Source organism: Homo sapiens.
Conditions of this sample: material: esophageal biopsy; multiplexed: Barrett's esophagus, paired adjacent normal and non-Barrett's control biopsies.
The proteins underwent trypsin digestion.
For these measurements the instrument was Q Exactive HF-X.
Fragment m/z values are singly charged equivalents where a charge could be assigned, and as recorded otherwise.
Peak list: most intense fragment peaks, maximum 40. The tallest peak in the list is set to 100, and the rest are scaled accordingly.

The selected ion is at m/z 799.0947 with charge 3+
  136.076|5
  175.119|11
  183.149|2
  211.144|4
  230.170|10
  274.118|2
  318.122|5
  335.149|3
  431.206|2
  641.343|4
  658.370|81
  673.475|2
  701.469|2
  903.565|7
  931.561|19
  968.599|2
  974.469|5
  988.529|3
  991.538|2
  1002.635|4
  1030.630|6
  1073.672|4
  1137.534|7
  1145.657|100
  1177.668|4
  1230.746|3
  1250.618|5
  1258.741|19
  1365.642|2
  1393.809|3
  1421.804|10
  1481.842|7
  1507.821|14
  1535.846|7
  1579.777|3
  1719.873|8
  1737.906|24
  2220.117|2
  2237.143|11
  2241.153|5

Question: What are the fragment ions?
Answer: {"175.12": "y1 +R", "335.15": "y2 +C(+57.02)", "658.37": "y5 +PLI", "974.47": "y8 +NSD", "1137.53": "y9 +Y", "1250.62": "y10 +I", "1365.64": "y11 +D", "701.47": "b2 +(+229.16)-NK(+229.16)", "931.56": "b4 +TE", "1030.63": "b5 +V", "1145.66": "b6 +D", "1258.74": "b7 +I", "1421.80": "b8 +Y", "1535.85": "b9 +N", "1737.91": "b11 +SD", "318.12": "y2-NH3", "431.21": "y3-NH3", "641.34": "y5-NH3", "673.48": "a2", "903.57": "a4", "1002.64": "a5", "1230.75": "a7", "1393.81": "a8", "183.15": "PL-CO internal", "211.14": "PL internal", "136.08": "immonium Y", "230.17": "tag ion"}

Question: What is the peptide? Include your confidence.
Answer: (+229.16)-NK(+229.16)TEVDIYNSDPLIC(+57.02)R
Estimated probability: 99%

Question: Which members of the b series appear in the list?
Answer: b2, b4, b5, b6, b7, b8, b9 and b11.

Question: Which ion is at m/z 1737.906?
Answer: You are looking at b11 at m/z 1737.906, which corresponds to the first 11 residues (NKTEVDIYNSD), charge 1+.

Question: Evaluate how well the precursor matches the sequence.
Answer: m/z (calc) = 799.0946; error = +0.2 ppm.